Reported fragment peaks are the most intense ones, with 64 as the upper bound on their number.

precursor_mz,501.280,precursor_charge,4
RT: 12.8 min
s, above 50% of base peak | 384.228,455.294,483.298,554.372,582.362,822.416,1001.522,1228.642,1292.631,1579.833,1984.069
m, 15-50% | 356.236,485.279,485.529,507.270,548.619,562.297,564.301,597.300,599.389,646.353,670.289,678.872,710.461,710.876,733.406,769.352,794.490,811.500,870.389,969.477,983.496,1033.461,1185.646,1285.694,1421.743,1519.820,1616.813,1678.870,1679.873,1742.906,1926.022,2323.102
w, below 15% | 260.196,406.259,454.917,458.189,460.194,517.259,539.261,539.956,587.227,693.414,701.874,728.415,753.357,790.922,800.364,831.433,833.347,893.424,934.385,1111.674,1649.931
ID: RNIVVKTVEM[Oxidation]RDGEVIK [90%]
PTMs: oxidation on M10; Share of listed intensity explained: 51%; Cleavages seen: 7 of 16; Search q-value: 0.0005; Protein match: Glial fibrillary acidic protein (Gfap, P47819); Position in protein: 404-420
Peak identities:
483.298 → b4+
1228.642 → y11-CH4SO+
582.362 → b5+
1579.833 → b14-CH4SO+
822.416 → b14++
384.228 → b3+
554.372 → a5+
1292.631 → y11+
485.279 → parent-CH4SO++++
710.461 → b6+
1742.906 → b15+
811.500 → b7+
356.236 → a3+
1519.820 → y13+
678.872 → y12-CH4SO++
507.270 → y13+++
548.619 → b14+++
794.490 → b7-NH3+
485.529 → parent-CH4SO++++ 13C
710.876 → y12++
458.189 → internal RDGE
693.414 → b6-NH3+
260.196 → y2+
701.874 → y12-H2O++
406.259 → b7++

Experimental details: Sample source (organism): Rattus norvegicus. Fast-scan cyclic voltammetry at carbon microelectrodes was used to co-detect dopamine and met-enkephalin release in rat striatal slices under electrical stimulation of varying parameters. Peptides released from slices were captured on C18 microbeads and analysed by mass spectrometry to validate the enkephalin signals. Sample conditions: material: striatal slice releasate; extract: C18 microbead capture. Undigested sample; no protease applied. What were the spectra measured on? timsTOF Pro 2.